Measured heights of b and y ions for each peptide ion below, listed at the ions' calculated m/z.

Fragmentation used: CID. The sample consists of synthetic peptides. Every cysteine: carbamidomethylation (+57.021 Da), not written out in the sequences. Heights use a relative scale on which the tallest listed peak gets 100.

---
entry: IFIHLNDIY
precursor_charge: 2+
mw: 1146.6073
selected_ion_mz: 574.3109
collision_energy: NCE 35
MZ: [182.081,261.160,295.165,369.719,374.244,410.192,427.232,483.774,511.303,517.769,524.235,624.387,637.319,738.430,774.378,853.457,887.462,966.541,1034.531]
I: [20.5,2.1,3.5,0.1,0.4,1.2,11.1,30.0,2.2,0.1,0.9,2.2,1.4,4.1,1.6,35.8,6.1,100.0,0.7]
ann: ["y1+","b2+","y2+","b6++","b3+","y3+","b7++","b8++","b4+","y8++","y4+","b5+","y5+","b6+","y6+","b7+","y7+","b8+","y8+"]

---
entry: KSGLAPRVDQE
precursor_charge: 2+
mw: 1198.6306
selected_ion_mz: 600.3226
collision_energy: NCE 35
MZ: [216.134,229.142,273.156,276.119,355.719,372.188,386.240,391.146,405.253,407.706,457.277,462.767,464.248,490.214,526.796,536.275,554.330,646.315,710.431,743.368,809.499,814.405,924.526,927.489,984.511,1052.585,1071.543]
I: [3.9,0.7,1.2,10.0,1.9,1.4,6.3,1.9,1.8,0.8,17.2,32.1,2.2,1.5,46.0,7.5,3.9,2.7,4.0,76.9,6.0,52.7,58.0,8.0,45.9,4.4,100.0]
ann: ["b2+","b5++","b3+","y2+","b7++","y6++","b4+","y3+","b8++","y7++","b5+","b9++","y8++","y4+","b10++","y10++","b6+","y5+","b7+","y6+","b8+","y7+","b9+","y8+","y9+","b10+","y10+"]

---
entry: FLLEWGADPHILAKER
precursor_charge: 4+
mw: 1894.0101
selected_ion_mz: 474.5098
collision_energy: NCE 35
MZ: [152.584,168.436,175.119,206.131,216.632,261.160,289.512,304.162,308.692,360.205,374.244,432.257,482.290,503.286,503.294,531.293,539.804,574.307,575.322,583.321,583.785,603.833,616.378,640.327,689.366,696.869,696.873,729.462,732.388,746.387,761.394,796.435,817.424,866.521,874.478,932.451,963.573,1078.600]
I: [0.8,0.1,0.9,0.1,2.0,46.8,0.9,1.1,0.7,3.8,10.4,1.9,56.4,14.0,14.0,1.1,24.7,0.6,15.3,0.2,18.4,38.8,3.8,0.3,4.8,100.0,100.0,3.5,0.8,8.5,13.1,0.1,1.8,0.1,0.1,9.3,2.0,0.1]
ann: ["y2++","y4+++","y1+","y5+++","y3++","b2+","y7+++","y2+","y5++","y9+++","b3+","y3+","y8++","b4+","y4+","b14+++","y9++","b15+++","y10++","y15+++","b10++","y11++","y5+","b11++","b5+","b12++","y12++","y6+","b13++","b6+","y13++","b14++","b7+","y7+","y15++","b8+","y8+","y9+"]

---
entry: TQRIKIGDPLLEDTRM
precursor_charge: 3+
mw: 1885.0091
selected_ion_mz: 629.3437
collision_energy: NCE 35
MZ: [204.107,230.114,250.153,306.159,314.200,326.142,370.742,386.215,399.253,407.207,439.226,456.767,487.752,499.299,505.293,522.234,545.266,561.835,618.377,651.277,682.898,694.366,740.412,740.478,764.361,797.499,828.959,877.445,912.526,974.498,1009.579,1089.525,1122.663,1146.546,1235.747,1259.630]
I: [0.2,1.5,1.3,1.1,1.6,1.3,6.5,6.6,3.6,58.7,4.1,48.7,34.0,8.2,4.2,10.8,3.4,22.0,7.5,25.1,3.6,1.5,100.0,100.0,36.7,3.2,2.1,6.9,40.9,51.4,2.4,0.8,0.7,2.2,0.1,0.2]
ann: ["y3++","b2+","b4++","y2+","b5++","y5++","b6++","b3+","b7++","y3+","y7++","b8++","y8++","b4+","b9++","y4+","y9++","b10++","b11++","y5+","b12++","y12++","b13++","b6+","y6+","b7+","y14++","y7+","b8+","y8+","b9+","y9+","b10+","y10+","b11+","y11+"]

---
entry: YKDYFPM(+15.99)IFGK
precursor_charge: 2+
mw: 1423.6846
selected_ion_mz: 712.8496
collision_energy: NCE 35
MZ: [204.134,292.166,351.203,354.691,359.166,407.193,428.225,464.287,481.210,567.270,570.256,611.286,611.322,631.318,639.797,708.375,717.324,814.377,855.443,961.412,1018.507,1074.496,1133.534,1221.565,1261.629,1278.586]
I: [0.9,21.6,8.0,0.4,0.3,19.3,0.1,4.4,0.4,0.4,15.2,2.7,2.7,19.6,1.6,0.8,2.1,1.5,39.0,2.8,34.2,6.9,100.0,9.3,0.5,4.3]
ann: ["y2+","b2+","y3+","y6++","b5++","b3+","y7++","y4+","b7++","y9++","b4+","b9++","y5+","y10++","b10++","y6+","b5+","b6+","y7+","b7+","y8+","b8+","y9+","b9+","y10+","b10+"]

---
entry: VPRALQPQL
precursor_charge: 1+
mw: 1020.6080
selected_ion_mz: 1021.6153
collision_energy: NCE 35
MZ: [353.230,357.213,424.267,485.272,537.351,665.409,669.393,762.462,825.494,890.521,922.547]
I: [11.1,13.4,6.3,2.5,32.3,68.6,0.9,6.4,100.0,55.6,11.9]
ann: ["b3+","y3+","b4+","y4+","b5+","b6+","y6+","b7+","y7+","b8+","y8+"]